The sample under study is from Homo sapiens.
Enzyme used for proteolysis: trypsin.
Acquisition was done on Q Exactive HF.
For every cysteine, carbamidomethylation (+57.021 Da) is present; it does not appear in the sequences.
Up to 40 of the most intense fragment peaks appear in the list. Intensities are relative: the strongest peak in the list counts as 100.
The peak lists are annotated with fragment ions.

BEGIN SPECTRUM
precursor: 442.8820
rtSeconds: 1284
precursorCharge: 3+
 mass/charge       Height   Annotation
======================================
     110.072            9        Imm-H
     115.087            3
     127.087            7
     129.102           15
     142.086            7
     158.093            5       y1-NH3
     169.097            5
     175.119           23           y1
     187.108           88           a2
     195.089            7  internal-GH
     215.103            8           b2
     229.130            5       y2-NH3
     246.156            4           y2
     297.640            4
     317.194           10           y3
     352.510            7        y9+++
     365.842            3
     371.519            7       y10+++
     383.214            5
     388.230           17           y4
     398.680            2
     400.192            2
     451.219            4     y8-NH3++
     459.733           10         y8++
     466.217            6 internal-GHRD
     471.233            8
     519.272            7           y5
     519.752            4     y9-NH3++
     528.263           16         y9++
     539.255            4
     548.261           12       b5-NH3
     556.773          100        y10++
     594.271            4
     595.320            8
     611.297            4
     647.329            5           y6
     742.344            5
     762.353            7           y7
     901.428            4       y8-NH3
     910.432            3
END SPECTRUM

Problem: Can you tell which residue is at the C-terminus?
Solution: Residue: arginine (R).

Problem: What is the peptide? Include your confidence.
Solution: {"DVGHRDQMAAAR": 0.99}
Likely also present: RDQALTEEHAR, charge 3, m/z 442.56; its peaks: y3 383.214, b3 400.192, b4 471.233, y6 742.344